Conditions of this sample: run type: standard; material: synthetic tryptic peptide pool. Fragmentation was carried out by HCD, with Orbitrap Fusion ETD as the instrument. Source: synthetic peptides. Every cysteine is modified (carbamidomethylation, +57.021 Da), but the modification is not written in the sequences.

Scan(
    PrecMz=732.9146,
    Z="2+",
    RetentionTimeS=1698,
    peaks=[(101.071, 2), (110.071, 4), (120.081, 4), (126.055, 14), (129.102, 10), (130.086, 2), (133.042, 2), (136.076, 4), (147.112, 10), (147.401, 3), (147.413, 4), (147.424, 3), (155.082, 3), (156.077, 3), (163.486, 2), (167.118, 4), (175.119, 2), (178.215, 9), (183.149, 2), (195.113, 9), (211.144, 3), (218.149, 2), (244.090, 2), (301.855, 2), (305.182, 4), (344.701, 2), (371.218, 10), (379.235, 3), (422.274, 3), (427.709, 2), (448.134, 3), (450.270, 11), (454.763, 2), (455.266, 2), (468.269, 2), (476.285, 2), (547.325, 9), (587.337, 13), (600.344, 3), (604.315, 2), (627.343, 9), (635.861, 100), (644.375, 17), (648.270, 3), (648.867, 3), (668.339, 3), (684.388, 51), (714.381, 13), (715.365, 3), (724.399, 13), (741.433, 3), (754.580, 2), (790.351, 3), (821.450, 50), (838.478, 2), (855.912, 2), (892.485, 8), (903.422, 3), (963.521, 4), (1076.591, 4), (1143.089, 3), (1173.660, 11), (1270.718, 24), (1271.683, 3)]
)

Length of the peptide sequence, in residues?
The peptide is 16 residues long.

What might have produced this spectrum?
PPPPLAAPPPPGASAK (confidence 0.99)

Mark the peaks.
- 129.102: y1-H2O
- 130.086: y1-NH3
- 147.112: y1
- 155.082: int. PG
- 167.118: a2
- 183.149: int. PL-CO
- 195.113: b2
- 211.144: int. PL
- 218.149: y2
- 305.182: y3
- 379.235: int. PPLA
- 450.270: int. PPLAA
- 476.285: int. PPPLA
- 547.325: int. PPPLAA
- 587.337: y13++
- 627.343: y7
- 635.861: y14++
- 644.375: b7
- 684.388: y15++
- 724.399: y8
- 741.433: b8
- 821.450: y9
- 838.478: b9
- 892.485: y10
- 963.521: y11
- 1173.660: y13
- 1270.718: y14

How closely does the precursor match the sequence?
From the calculated m/z, 732.9141, an error of +0.7 ppm follows.